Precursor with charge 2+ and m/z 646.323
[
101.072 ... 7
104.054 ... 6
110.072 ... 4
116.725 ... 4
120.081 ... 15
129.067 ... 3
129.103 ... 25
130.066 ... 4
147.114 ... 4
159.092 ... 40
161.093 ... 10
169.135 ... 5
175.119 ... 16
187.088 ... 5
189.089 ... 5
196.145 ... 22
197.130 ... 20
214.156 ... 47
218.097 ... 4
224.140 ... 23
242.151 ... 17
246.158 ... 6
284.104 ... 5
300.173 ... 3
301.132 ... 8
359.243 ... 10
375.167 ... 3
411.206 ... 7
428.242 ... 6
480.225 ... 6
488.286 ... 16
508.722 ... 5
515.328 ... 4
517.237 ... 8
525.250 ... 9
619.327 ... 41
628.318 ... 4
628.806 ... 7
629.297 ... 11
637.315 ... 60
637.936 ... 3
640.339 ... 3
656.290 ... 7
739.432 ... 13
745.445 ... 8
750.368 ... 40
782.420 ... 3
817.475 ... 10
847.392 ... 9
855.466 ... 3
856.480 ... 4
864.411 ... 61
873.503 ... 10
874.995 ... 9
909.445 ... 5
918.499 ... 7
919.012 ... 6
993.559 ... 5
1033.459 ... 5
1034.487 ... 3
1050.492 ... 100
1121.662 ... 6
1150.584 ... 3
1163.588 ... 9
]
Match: QLWNMMELAR (99%)
Bond coverage: 9 of 9; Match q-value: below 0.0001; Protein: succinate dehydrogenase (DEACI_2530, A0A8S0X5Q6); Measured neutral mass: 1290.631 Da; Order not fixed by the main ion series: none
Peak annotations:
a1: 101.07
Imm-M: 104.05
Imm-W: 159.09
y1: 175.12
a2: 214.16
b2-H2O: 224.14
b2: 242.15
y2: 246.16
internal LW: 300.17
internal WN: 301.13
y3: 359.24
b3-NH3: 411.21
y4: 488.29
y8-NH3²⁺: 517.24
b4-NH3: 525.25
y5: 619.33
p-H2O²⁺: 637.32
b5-NH3: 656.29
y6: 750.37
y7-NH3: 847.39
y7: 864.41
y8-NH3: 1033.46
y8: 1050.49
y9: 1163.59

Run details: Organism: Acididesulfobacillus acetoxydans. Cells sonicated, proteins reduced, alkylated, captured by protein aggregation capture, trypsin digested, C8 cleanup; nanoLC EASY-nLC1000 C18 50 min gradient, Orbitrap Exploris 480 DDA, MaxQuant LFQ. Sample details: strain: DSM 29876; material: cells; medium: anoxic basal medium with glycerol and yeast extract; time: mid-exponential phase; treatment: sulfate as electron acceptor (20 mM sulfate). Protein cleavage by trypsin. Fragmentation: HCD; instrument: Orbitrap Exploris 480.